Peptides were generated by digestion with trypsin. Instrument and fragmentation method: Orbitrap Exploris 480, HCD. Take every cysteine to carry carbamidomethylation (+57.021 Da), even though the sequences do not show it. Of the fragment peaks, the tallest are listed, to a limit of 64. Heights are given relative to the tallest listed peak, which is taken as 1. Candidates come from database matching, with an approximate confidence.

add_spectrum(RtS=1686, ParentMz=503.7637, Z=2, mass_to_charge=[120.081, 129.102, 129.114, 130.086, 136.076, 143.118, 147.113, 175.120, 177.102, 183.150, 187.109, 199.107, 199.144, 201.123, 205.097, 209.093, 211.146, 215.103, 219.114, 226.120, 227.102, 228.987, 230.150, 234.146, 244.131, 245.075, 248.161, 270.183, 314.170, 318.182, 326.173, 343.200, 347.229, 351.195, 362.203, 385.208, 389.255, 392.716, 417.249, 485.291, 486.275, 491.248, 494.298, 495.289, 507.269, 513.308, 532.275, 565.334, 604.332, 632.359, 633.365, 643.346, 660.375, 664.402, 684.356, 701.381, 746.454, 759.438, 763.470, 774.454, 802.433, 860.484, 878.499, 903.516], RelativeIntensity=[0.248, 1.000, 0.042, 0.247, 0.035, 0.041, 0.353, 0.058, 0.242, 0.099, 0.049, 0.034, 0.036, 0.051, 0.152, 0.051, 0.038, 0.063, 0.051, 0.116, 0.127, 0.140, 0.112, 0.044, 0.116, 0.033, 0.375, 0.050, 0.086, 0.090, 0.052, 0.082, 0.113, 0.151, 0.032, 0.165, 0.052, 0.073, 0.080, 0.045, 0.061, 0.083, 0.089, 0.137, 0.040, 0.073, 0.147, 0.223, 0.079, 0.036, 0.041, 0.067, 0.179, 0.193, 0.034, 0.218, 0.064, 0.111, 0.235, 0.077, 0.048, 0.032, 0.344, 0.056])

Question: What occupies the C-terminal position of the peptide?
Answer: K = lysine.

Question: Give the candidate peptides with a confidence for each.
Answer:
* GFTPIENTK - 0.99

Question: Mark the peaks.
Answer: 120.081 is imm. F, 129.102 is y1-H2O, 130.086 is y1-NH3, 147.113 is y1, 177.102 is a2, 205.097 is b2, 230.150 is y2-H2O, 248.161 is y2, 351.195 is y6++, 362.203 is y3, 392.716 is y7-H2O++, 491.248 is y4, 604.332 is y5, 684.356 is y6-NH3, 701.381 is y6, 802.433 is y7
Probable second peptide in the scan: KDVVAFVTK, charge 2, m/z 503.80; its peaks: 244.131 is b2, 343.200 is b3, 347.229 is y3, 494.298 is y4, 565.334 is y5, 660.375 is b6, 664.402 is y6, 759.438 is b7, 763.470 is y7, 860.484 is b8, 878.499 is y8